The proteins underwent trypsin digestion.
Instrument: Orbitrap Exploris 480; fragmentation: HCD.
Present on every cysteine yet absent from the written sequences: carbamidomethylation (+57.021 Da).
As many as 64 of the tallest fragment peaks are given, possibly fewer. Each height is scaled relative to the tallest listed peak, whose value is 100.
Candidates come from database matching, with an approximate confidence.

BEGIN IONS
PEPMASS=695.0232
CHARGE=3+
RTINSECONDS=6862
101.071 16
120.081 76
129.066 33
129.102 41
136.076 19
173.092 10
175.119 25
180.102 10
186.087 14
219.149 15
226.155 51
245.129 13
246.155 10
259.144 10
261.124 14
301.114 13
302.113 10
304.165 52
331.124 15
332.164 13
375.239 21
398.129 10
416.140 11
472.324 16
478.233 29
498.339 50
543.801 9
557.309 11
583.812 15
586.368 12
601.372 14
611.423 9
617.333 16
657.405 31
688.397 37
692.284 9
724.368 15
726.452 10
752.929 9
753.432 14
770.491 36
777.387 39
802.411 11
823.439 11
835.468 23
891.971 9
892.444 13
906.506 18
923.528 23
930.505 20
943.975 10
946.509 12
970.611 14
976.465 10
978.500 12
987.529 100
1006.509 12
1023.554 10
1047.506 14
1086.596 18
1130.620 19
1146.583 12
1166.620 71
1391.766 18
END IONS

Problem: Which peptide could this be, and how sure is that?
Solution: AGGDDYLPKPYAFSELLAR
Confidence in the match: almost certain

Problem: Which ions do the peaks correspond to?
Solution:
m/z 101.071: a2
m/z 120.081: Imm-F
m/z 129.066: b2
m/z 136.076: Imm-Y
m/z 175.119: y1
m/z 186.087: b3
m/z 246.155: y2
m/z 301.114: b4
m/z 398.129: b5-H2O
m/z 416.140: b5
m/z 472.324: y4
m/z 557.309: int. PKPYA
m/z 583.812: y10^2+
m/z 601.372: y5
m/z 688.397: y6
m/z 692.284: b7
m/z 752.929: y13^2+
m/z 753.432: y13^2+ 13C
m/z 835.468: y7
m/z 891.971: y15^2+
m/z 906.506: y8
m/z 1006.509: y18^2+
m/z 1166.620: y10
m/z 1391.766: y12
Likely interfering peptide: VGFVGGM[Oxidation]DIPLIR (2+), giving b3 304.165, y4 498.339, y5 611.423, y6 726.452, y8 930.505, y9 987.529, y10 1086.596